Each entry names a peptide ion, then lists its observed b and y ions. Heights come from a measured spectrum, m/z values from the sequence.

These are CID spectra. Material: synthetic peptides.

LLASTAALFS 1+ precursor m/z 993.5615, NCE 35
    437.239 <3%> y(4)
    508.277 <1%> y(5)
    557.329 <4%> b(6)
    609.324 <1%> y(6)
    628.366 <15%> b(7)
    696.356 <7%> y(7)
    741.451 <38%> b(8)
    767.393 <9%> y(8)
    880.477 <11%> y(9)
    888.519 <100%> b(9)

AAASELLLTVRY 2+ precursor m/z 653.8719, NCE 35
    338.182 <5%> y(2)
    437.251 <7%> y(3)
    538.298 <15%> y(4)
    543.277 <4%> b(6)
    547.316 <2%> y(9)^2
    563.335 <100%> b(11)^2
    582.835 <4%> y(10)^2
    618.353 <3%> y(11)^2
    764.466 <4%> y(6)
    769.445 <12%> b(8)
    870.493 <4%> b(9)
    877.551 <2%> y(7)
    969.562 <2%> b(10)
    1125.663 <4%> b(11)

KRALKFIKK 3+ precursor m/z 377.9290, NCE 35
    147.113 <15%> y(1)
    268.184 <22%> y(4)^2
    299.213 <41%> b(5)^2
    388.292 <7%> y(3)
    388.773 <4%> y(6)^2
    429.290 <19%> b(7)^2
    469.325 <7%> b(4)
    493.337 <100%> b(8)^2
    502.342 <67%> y(8)^2
    535.360 <26%> y(4)
    597.419 <11%> b(5)
    857.572 <7%> b(7)

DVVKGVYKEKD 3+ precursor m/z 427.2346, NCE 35
    134.045 <1%> y(1)
    215.103 <12%> b(2)
    262.140 <2%> y(2)
    314.171 <1%> b(3)
    341.674 <6%> y(5)^2
    391.182 <5%> y(3)
    419.719 <4%> y(7)^2
    483.766 <15%> y(8)^2
    509.782 <2%> b(9)^2
    519.277 <7%> y(4)
    533.301 <100%> y(9)^2
    573.830 <9%> b(10)^2
    582.835 <7%> y(10)^2
    598.356 <5%> b(6)
    682.341 <5%> y(5)
    761.419 <1%> b(7)
    838.430 <11%> y(7)

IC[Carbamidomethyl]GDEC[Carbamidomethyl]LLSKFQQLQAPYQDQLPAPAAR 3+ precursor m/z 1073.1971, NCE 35
    414.246 <13%> y(4)
    446.170 <2%> b(4)
    485.283 <6%> y(5)
    533.786 <2%> y(10)^2
    575.213 <4%> b(5)
    582.336 <55%> y(6)
    615.317 <4%> y(11)^2
    662.307 <6%> b(11)^2
    663.844 <19%> y(12)^2
    695.420 <15%> y(7)
    699.362 <19%> y(13)^2
    726.336 <8%> b(12)^2
    735.244 <2%> b(6)
    763.392 <8%> y(14)^2
    790.366 <13%> b(13)^2
    819.934 <6%> y(15)^2
    823.478 <13%> y(8)
    846.908 <19%> b(14)^2
    848.328 <9%> b(7)
    883.963 <8%> y(16)^2
    910.937 <43%> b(15)^2
    938.505 <30%> y(9)
    946.456 <57%> b(16)^2
    947.992 <28%> y(17)^2
    961.412 <17%> b(8)
    994.982 <9%> b(17)^2
    1021.526 <19%> y(18)^2
    1048.444 <21%> b(9)
    1085.574 <9%> y(19)^2
    1129.090 <28%> y(20)^2
    1140.543 <21%> b(19)^2
    1176.539 <13%> b(10)
    1185.632 <11%> y(21)^2
    1198.057 <8%> b(20)^2
    1229.627 <11%> y(11)
    1242.174 <8%> y(22)^2
    1262.086 <8%> b(21)^2
    1318.628 <40%> b(22)^2
    1322.189 <8%> y(23)^2
    1323.607 <13%> b(11)
    1326.680 <100%> y(12)
    1367.154 <8%> b(23)^2
    1386.711 <9%> y(24)^2
    1397.717 <36%> y(13)
    1402.673 <28%> b(24)^2
    1444.224 <8%> y(25)^2
    1451.666 <11%> b(12)
    1472.735 <9%> y(26)^2
    1486.718 <9%> b(26)^2
    1522.236 <11%> b(27)^2
    1525.776 <8%> y(14)
    1552.750 <4%> y(27)^2
    1579.724 <8%> b(13)
    1638.860 <2%> y(15)
    1692.808 <6%> b(14)
    1766.918 <4%> y(16)
    1820.867 <8%> b(15)
    1891.904 <8%> b(16)
    1894.977 <2%> y(17)

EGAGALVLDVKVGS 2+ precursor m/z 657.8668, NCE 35
    258.108 <3%> b(3)
    262.140 <6%> y(3)
    315.130 <2%> b(4)
    386.167 <7%> b(5)
    390.235 <32%> y(4)
    408.745 <1%> y(8)^2
    489.303 <31%> y(5)
    499.251 <22%> b(6)
    500.806 <3%> y(10)^2
    527.301 <19%> b(11)^2
    529.316 <5%> y(11)^2
    564.835 <5%> y(12)^2
    576.835 <20%> b(12)^2
    593.346 <4%> y(13)^2
    598.320 <38%> b(7)
    604.330 <81%> y(6)
    605.346 <81%> b(13)^2
    711.404 <25%> b(8)
    717.414 <100%> y(7)
    816.483 <70%> y(8)
    826.430 <21%> b(9)
    925.499 <32%> b(10)
    929.567 <33%> y(9)
    1000.604 <4%> y(10)
    1053.594 <21%> b(11)
    1057.625 <7%> y(11)
    1128.662 <1%> y(12)
    1152.662 <7%> b(12)

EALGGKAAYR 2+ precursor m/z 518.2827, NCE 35
    175.119 <8%> y(1)
    201.087 <10%> b(2)
    304.679 <2%> y(5)^2
    314.171 <3%> b(3)
    333.190 <5%> y(6)^2
    338.182 <7%> y(2)
    361.701 <35%> y(7)^2
    371.193 <2%> b(4)
    409.219 <20%> y(3)
    418.243 <100%> y(8)^2
    428.214 <2%> b(5)
    453.761 <36%> y(9)^2
    480.257 <42%> y(4)
    556.309 <2%> b(6)
    608.352 <11%> y(5)
    627.346 <3%> b(7)
    665.373 <29%> y(6)
    698.383 <2%> b(8)
    722.394 <81%> y(7)
    835.478 <14%> y(8)
    861.446 <3%> b(9)
    906.516 <2%> y(9)

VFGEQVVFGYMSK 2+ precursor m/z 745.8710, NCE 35
    234.145 <5%> y(2)
    247.144 <11%> b(2)
    304.166 <6%> b(3)
    365.185 <21%> y(3)
    366.673 <3%> y(6)^2
    433.208 <11%> b(4)
    528.249 <21%> y(4)
    529.771 <6%> y(9)^2
    561.267 <18%> b(5)
    585.270 <66%> y(5)
    622.803 <3%> y(11)^2
    660.335 <44%> b(6)
    696.337 <31%> y(12)^2
    732.339 <99%> y(6)
    759.404 <24%> b(7)
    831.407 <100%> y(7)
    906.472 <31%> b(8)
    930.475 <50%> y(8)
    963.493 <12%> b(9)
    1058.534 <47%> y(9)
    1126.557 <19%> b(10)
    1187.577 <8%> y(10)
    1244.598 <81%> y(11)
    1257.597 <12%> b(11)
    1344.629 <5%> b(12)
    1391.666 <1%> y(12)